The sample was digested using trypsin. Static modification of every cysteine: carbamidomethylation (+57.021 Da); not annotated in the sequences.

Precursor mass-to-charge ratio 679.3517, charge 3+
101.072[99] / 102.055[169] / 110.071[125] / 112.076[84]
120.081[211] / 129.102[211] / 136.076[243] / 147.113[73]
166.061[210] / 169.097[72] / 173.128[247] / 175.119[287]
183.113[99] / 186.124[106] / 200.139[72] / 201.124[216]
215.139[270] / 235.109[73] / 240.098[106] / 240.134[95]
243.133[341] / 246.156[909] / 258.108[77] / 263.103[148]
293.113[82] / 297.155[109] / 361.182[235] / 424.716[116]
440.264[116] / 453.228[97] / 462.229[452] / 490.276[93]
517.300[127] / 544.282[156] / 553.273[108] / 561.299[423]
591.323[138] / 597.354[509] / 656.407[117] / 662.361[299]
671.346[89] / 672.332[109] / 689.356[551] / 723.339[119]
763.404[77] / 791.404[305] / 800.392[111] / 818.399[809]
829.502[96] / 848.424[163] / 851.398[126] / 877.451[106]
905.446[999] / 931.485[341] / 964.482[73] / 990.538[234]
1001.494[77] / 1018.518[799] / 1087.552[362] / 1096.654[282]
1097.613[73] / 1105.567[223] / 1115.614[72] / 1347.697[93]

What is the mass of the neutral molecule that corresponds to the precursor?
A neutral mass of 2035.033 Da follows from (m/z − 1.00728) × 3.

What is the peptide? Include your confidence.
{"RFSVTAEGGLSLEQVTDAR": "almost certain, 99%"}

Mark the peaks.
101.072 [imm Q]; 102.055 [imm E]; 120.081 [imm F]; 173.128 [internal VT-28]; 175.119 [y1]; 183.113 [internal VT-18]; 201.124 [internal VT]; 215.139 [internal LE-28]; 235.109 [internal FS]; 240.098 [internal EQ-18]; 243.133 [internal LE]; 246.156 [y2]; 258.108 [internal EQ]; 361.182 [y3]; 424.716 [b8^2]; 453.228 [b9^2]; 462.229 [y4]; 490.276 [b4]; 561.299 [y5]; 591.323 [b5]; 662.361 [b6]; 671.346 [y6-18]; 672.332 [y6-17]; 689.356 [y6]; 763.404 [a7]; 791.404 [b7]; 800.392 [y7-18]; 818.399 [y7]; 848.424 [b8]; 877.451 [a9]; 905.446 [b9]; 931.485 [y8]; 1001.494 [b10-17]; 1018.518 [parent^2]; 1087.552 [b11-18]; 1105.567 [b11]; 1347.697 [b13]

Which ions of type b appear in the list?
b4, b5, b6, b7, b8, b9, b11 and b13.

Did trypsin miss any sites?
1 skipped, after R1.

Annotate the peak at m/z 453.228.
Peak at m/z 453.228, assigned b9^2: the first 9 residues (RFSVTAEGG), charge 2+.

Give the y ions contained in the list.
y1, y2, y3, y4, y5, y6, y7 and y8.